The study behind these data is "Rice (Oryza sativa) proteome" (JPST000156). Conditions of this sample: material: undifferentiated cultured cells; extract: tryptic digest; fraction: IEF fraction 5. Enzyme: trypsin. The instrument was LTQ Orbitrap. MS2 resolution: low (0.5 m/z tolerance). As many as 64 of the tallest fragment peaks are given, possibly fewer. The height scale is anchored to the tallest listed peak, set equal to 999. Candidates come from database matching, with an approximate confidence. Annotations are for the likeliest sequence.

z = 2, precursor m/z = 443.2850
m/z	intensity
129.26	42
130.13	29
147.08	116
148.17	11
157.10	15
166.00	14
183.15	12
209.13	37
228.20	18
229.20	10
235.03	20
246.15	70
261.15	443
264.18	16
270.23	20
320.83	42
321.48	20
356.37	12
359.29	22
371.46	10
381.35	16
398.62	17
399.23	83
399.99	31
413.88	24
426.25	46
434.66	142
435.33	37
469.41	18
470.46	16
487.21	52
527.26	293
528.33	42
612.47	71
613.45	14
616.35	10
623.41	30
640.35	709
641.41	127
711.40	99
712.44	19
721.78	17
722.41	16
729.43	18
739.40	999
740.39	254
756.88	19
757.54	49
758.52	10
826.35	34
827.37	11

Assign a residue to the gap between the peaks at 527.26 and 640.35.
Gap: 113.09 | Match: leucine or isoleucine (L/I) | Residue mass: 113.08

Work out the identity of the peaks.
739.40 = b(6); 640.35 = b(5); 527.26 = b(4); 740.39 = b(6) isotope; 641.41 = b(5) isotope; 147.08 = y(1); 711.40 = y(6)-H2O or a(6); 399.23 = b(3); 246.15 = y(2); 487.21 = y(4); 528.33 = b(4) isotope; 623.41 = b(5)-NH3; 359.29 = y(3)

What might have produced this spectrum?
RLEQLVK, probability 98%

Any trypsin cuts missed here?
1 skipped, after R1.

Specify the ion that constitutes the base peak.
It is b(6) at m/z 739.40: the first 6 residues (RLEQLV), charge 1+.